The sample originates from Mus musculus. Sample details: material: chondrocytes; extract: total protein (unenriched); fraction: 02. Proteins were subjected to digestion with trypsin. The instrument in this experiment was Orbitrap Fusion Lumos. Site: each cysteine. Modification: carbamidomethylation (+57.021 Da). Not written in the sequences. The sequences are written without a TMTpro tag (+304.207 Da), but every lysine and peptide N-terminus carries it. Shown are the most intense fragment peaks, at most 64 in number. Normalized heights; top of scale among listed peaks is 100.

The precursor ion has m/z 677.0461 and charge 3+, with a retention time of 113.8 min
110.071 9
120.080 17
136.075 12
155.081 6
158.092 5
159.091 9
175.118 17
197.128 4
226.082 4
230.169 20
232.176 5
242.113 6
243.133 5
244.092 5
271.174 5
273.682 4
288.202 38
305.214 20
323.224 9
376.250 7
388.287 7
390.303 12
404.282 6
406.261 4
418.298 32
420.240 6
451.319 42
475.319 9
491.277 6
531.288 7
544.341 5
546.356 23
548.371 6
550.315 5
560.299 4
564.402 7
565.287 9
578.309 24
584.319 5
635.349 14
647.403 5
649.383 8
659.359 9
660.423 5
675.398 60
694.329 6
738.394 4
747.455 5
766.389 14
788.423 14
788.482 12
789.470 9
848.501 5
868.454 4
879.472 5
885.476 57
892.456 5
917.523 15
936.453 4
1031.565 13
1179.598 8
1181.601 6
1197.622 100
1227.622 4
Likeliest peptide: IQELENLPGSLAGDLR
Confidence: confident, 99%
Close rivals: none in contention
Chemical formula: C82[13C]7H150N22[15N]2O29; Precursor mass error: -0.6 ppm; Species: Mus musculus; Neutral mass: 2028.116 Da; Order not fixed by the main ion series: G9-L11, A12-D14
Assigned peaks:
175.118	y1
288.202	y2
531.288	y5
788.423	y8
885.476	y9
418.298	b1
546.356	b2
675.398	b3
788.482	b4
917.523	b5
1031.565	b6
158.092	y1-NH3
271.174	y2-NH3
868.454	y9-NH3
390.303	a1
647.403	a3
242.113	int(PGS)
244.092	int(AGD)
305.214	intact tag